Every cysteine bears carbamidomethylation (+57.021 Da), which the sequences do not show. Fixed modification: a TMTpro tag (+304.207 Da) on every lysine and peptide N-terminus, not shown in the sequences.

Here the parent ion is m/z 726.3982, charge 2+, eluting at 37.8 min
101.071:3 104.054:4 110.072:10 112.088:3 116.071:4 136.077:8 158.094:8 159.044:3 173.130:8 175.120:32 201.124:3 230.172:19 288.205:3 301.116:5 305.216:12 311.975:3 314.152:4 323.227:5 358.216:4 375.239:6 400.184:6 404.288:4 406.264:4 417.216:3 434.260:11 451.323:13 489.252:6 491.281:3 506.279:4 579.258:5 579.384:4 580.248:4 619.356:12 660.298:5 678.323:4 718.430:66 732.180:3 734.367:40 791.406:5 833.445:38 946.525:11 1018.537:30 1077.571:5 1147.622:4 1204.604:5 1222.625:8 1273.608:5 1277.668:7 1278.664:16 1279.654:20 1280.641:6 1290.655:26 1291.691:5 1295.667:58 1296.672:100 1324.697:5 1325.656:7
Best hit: EGQDVIMSIR (confidence 99%)
Mods: only the fixed ones
Molecular formula: C55[13C]7H107N15[15N]2O20S
Calculated monoisotopic mass: 1450.7775 Da
Intensity explained: 47%
Cleavages seen: 8 of 9
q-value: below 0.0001
Protein's organism: Mus musculus
Residues the ladder does not order: Q3-D4
Peak annotations: 101.071 (immonium Q), 104.054 (immonium M), 112.088 (immonium R-NH3), 158.094 (y1-NH3), 173.130 (internal SI-CO), 175.120 (y1), 201.124 (internal SI), 288.205 (y2), 301.116 (internal GQD), 305.216 (tag ion), 375.239 (y3), 400.184 (internal GQDV), 406.264 (a1), 434.260 (b1), 489.252 (y4-NH3), 491.281 (b2), 506.279 (y4), 619.356 (y5), 718.430 (y6), 734.367 (b4), 833.445 (b5), 946.525 (b6), 1018.537 (y9), 1077.571 (b7), 1277.668 (b9)

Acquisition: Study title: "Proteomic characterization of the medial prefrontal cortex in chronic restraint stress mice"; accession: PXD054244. Sampled organism(s): Mus musculus. Sample conditions: material: medial prefrontal cortex. Proteins were subjected to digestion with trypsin. Instrument: Orbitrap Fusion Lumos.